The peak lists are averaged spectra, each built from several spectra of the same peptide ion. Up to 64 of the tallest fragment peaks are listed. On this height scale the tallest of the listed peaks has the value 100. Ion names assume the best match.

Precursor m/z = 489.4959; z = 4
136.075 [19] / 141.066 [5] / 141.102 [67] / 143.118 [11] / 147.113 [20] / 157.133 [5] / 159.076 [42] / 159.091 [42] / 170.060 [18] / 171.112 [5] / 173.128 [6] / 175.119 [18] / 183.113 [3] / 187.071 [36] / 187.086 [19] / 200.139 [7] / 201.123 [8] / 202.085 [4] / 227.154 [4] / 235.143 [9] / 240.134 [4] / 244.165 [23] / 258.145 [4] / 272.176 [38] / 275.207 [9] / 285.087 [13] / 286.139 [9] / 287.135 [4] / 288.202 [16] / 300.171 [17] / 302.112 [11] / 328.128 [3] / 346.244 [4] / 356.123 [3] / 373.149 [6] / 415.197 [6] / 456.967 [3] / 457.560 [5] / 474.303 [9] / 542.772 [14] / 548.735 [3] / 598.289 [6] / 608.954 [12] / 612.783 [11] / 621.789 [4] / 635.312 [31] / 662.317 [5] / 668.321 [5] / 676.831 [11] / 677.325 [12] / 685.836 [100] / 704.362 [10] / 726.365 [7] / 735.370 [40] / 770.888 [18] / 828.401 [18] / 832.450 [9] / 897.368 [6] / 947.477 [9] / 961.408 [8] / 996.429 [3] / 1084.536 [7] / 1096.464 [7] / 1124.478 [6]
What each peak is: 147.113 is y1 +K, 275.207 is y2 +K, 346.244 is y3 +A, 474.303 is y4 +Q, 704.362 is y6 +DD, 832.450 is y7 +K, 947.477 is y8 +D, 1084.536 is y9 +H, 542.772 is y9 2+, 635.312 is y11 2+ +GQ, 685.836 is y12 2+ +T, 457.560 is y12 3+, 735.370 is y13 2+ +V, 770.888 is y14 2+ +A, 828.401 is y15 2+ +D, 300.171 is b2 +LW, 415.197 is b3 +D, 598.289 is y10-NH3 2+, 676.831 is y12-H2O 2+, 677.325 is y12-NH3 2+, 726.365 is y13-H2O 2+, 272.176 is a2, 141.066 is int(TG-H2O), 143.118 is int(AV-CO), 159.076 is int(TG), 171.112 is int(AV), 173.128 is int(VT-CO), 183.113 is int(VT-H2O), 187.071 is int(DA), 200.139 is int(AK), 201.123 is int(VT), 240.134 is int(VTG-H2O), 258.145 is int(VTG), 286.139 is int(DAV), 287.135 is int(TGQ), 302.112 is int(WD), 373.149 is int(WDA), 159.091 is imm W
Rank 1: LWDAVTGQHDKDDQAKK (secure)
Modifications: none
Elemental formula: C84H131N25O29
Monoisotopic mass: 1953.9545 Da
Share of listed intensity explained: 67%
Cleavages seen: 13 of 16
Protein match: Potassium binding protein Kbp (kbp, P0ADE6)
Residues: 14-30
Stretches of unproven order: L1-W2, G7-Q8

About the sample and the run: Sample organism: Escherichia coli. Tandem mass spectra were obtained by HCD.